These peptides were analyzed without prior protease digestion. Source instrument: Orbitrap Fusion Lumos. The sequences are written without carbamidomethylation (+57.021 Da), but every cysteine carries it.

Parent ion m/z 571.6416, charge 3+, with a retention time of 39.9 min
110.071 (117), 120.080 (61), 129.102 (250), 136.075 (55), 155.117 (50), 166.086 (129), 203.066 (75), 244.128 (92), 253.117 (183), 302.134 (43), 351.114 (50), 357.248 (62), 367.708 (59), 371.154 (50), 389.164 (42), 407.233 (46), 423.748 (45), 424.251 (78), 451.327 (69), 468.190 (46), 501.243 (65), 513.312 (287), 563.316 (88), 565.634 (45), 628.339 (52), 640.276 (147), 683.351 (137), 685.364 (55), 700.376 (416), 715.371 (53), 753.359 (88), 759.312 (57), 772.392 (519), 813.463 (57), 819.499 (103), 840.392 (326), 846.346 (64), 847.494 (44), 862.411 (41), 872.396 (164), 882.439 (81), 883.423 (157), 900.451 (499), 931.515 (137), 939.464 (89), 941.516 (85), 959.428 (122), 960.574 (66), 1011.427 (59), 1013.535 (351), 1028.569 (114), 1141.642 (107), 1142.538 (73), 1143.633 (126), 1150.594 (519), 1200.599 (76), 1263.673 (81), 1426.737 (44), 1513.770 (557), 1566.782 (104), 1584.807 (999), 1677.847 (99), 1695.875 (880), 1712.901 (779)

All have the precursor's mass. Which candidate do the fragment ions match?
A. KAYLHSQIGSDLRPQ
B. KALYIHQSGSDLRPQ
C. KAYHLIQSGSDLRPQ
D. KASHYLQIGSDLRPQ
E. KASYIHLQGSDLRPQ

Result: E, KASYIHLQGSDLRPQ. In terms of matched b and y ions, the counts are 11 for A, 9 for B, 9 for C, 12 for D and 18 for E.

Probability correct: 99%
Peaks accounted for:
imm H 110.071
imm Y 136.075
int(SD) 203.066
y2 244.128
b7^2 407.233
int(SYIH) 501.243
y4 513.312
b5 563.316
p-H2O^3 565.634
y5 628.339
b6-NH3 683.351
b6 700.376
y6 715.371
y7 772.392
b7 813.463
y8-H2O 882.439
y8-NH3 883.423
y8 900.451
b8 941.516
y9 1013.535
y10 1150.594
b11 1200.599
y11 1263.673
y12 1426.737
y13 1513.770
y14 1584.807
p 1712.901